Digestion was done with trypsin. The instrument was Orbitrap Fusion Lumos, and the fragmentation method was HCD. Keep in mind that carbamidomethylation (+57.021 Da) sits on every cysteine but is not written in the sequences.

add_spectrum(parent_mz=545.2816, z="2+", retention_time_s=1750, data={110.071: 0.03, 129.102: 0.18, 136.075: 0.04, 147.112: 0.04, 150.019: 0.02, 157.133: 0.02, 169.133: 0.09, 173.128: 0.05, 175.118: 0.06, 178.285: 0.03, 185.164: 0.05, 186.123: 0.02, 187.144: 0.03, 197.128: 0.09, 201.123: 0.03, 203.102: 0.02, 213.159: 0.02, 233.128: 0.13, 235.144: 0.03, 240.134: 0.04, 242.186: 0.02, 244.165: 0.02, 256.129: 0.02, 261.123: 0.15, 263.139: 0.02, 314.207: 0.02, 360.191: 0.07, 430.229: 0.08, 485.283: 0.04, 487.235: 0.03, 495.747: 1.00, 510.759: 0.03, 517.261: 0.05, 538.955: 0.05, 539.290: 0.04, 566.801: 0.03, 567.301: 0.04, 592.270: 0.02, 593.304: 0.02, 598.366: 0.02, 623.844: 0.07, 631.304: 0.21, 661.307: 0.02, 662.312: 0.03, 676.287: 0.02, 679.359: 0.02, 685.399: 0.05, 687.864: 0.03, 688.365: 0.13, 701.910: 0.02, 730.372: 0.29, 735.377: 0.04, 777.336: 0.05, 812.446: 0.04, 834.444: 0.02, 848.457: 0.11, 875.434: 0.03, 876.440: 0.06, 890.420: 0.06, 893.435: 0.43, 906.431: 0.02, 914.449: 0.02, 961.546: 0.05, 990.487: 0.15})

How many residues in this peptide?
10 residues in total.

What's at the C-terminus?
Lysine, K.

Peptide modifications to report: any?
Nope.

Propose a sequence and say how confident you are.
VPYVNSPGEK
Est. probability: 99%

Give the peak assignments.
129.10: y1-H2O
136.08: imm Y
147.11: y1
169.13: a2
197.13: b2
233.13: int PY-CO
235.14: int YV-CO
261.12: int PY
263.14: int YV
360.19: b3
430.23: y4
487.24: y9-NH3(2+)
495.75: y9(2+)
517.26: y5
631.30: y6
730.37: y7
893.44: y8
990.49: y9

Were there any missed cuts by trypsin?
Zero.

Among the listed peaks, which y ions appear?
y1, y4, y5, y6, y7, y8 and y9.

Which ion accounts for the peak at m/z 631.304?
The peak at m/z 631.304 is y6: the last 6 residues (NSPGEK), charge 1+.

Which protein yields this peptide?
Prickle planar cell polarity protein 3 (PRICKLE3, O43900), residues 117 to 126; number of other genes with the same peptide: 2.